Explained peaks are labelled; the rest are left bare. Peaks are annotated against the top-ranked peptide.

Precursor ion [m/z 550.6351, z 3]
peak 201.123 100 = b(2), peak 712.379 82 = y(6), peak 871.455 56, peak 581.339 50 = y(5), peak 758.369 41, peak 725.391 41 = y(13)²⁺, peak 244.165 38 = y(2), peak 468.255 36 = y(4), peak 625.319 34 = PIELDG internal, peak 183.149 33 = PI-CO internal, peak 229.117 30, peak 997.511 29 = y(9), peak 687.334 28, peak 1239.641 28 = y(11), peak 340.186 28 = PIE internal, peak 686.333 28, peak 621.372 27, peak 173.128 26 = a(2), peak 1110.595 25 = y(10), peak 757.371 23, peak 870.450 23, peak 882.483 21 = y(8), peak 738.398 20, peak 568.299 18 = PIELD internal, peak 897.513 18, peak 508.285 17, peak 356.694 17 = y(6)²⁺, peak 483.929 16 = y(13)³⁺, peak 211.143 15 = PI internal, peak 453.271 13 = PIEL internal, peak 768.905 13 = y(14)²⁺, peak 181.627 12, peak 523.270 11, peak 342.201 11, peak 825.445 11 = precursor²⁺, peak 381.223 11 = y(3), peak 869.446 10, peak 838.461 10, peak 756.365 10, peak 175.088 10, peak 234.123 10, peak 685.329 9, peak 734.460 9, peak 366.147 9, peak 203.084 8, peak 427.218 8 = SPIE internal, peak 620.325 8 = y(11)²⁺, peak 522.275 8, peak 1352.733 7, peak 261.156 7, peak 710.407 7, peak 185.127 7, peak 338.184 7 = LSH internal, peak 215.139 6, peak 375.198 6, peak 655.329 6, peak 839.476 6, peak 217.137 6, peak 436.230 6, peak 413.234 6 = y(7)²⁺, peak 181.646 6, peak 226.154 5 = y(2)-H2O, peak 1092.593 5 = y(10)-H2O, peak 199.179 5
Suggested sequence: ISPIELDGIMLSHPK
Estimated probability: 0.99
PTMs: none
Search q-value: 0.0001
Protein: Oxalate--CoA ligase (PCS60, P38137)
Position in protein: 444-458
Species: Saccharomyces cerevisiae
Measured neutral mass: 1648.883 Da
Order not fixed by the main ion series: P3-I4, P14-K15
Another precursor seems to contribute: DILAYFNNK (2+), giving 229.117 b(2), 261.156 y(2), 342.201 b(3), 375.198 y(3), 685.329 y(5), 756.365 y(6), 869.446 y(7)

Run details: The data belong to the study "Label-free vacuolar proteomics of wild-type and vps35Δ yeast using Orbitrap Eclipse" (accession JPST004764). The sample originates from Saccharomyces cerevisiae. Conditions of this sample: strain: BY4741; material: isolated vacuoles; genotype: vps35 deletion; time: stationary phase. The proteins underwent trypsin digestion. MS2 spectra: HCD, acquired on Orbitrap Eclipse.